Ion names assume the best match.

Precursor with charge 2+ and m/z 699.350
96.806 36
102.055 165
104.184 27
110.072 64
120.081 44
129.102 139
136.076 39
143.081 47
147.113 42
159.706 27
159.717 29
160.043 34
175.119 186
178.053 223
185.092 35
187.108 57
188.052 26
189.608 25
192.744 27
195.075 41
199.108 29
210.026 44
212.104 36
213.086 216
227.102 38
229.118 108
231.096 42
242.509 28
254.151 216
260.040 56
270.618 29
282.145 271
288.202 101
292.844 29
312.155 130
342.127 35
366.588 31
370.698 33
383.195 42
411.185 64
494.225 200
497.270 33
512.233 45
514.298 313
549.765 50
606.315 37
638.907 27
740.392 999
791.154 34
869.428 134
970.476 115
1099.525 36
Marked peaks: 102.055 -> imm. E; 175.119 -> y1; 199.108 -> int EP-CO; 213.086 -> int ET-H2O; 227.102 -> int EP; 229.118 -> int VE; 231.096 -> int ET; 282.145 -> b3-NH3; 288.202 -> y2; 370.698 -> y6^2+; 411.185 -> b4-NH3; 497.270 -> y4-NH3; 512.233 -> b5-NH3; 514.298 -> y4; 740.392 -> y6; 869.428 -> y7; 970.476 -> y8; 1099.525 -> y9
Match: QAVETEPEPELR 99%
Explained intensity: 60%; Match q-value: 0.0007; Source protein: Apolipoprotein E (APOE, P02649); Residues: 22-33; Precursor neutral mass: 1396.685 Da; Order not shown by the fragments: Q1-V3, P7-E8, P9-E10

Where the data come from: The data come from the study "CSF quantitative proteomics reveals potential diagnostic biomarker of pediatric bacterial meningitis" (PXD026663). The sample originates from Homo sapiens. Sample conditions: material: cerebrospinal fluid. The digesting enzyme was trypsin. The experiment used Q Exactive as its mass spectrometer. Multiply charged fragments may be listed at their singly charged m/z, since the data were charge-deconvoluted.